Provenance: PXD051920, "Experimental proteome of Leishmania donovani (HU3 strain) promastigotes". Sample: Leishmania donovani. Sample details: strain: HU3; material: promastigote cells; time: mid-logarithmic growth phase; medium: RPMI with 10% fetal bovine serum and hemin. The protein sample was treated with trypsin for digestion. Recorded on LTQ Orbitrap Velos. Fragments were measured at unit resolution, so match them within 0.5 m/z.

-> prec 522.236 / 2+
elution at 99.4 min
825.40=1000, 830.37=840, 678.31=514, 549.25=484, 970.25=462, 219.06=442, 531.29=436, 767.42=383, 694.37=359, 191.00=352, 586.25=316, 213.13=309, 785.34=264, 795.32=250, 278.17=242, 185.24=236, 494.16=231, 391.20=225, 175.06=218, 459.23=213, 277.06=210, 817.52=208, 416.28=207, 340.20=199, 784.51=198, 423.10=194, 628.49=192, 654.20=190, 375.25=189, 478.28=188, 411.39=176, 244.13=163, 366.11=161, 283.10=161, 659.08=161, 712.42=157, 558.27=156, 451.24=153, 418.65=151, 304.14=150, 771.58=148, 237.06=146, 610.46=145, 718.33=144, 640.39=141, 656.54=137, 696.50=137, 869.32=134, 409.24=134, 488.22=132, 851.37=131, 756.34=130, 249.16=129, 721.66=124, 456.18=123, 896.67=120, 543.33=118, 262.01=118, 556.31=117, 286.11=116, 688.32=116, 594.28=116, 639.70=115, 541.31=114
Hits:
#1 AFFEDMQR | 0.99
Mods: none; Molecular formula: C46H66N12O14S; Monoisotopic mass: 1042.4542 Da; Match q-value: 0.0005
Matched peaks:
825.40	y6
678.31	y5
549.25	y4
219.06	b2
191.00	a2
175.06	y1
366.11	b3
869.32	b7
851.37	b7-H2O
286.11	y2-NH3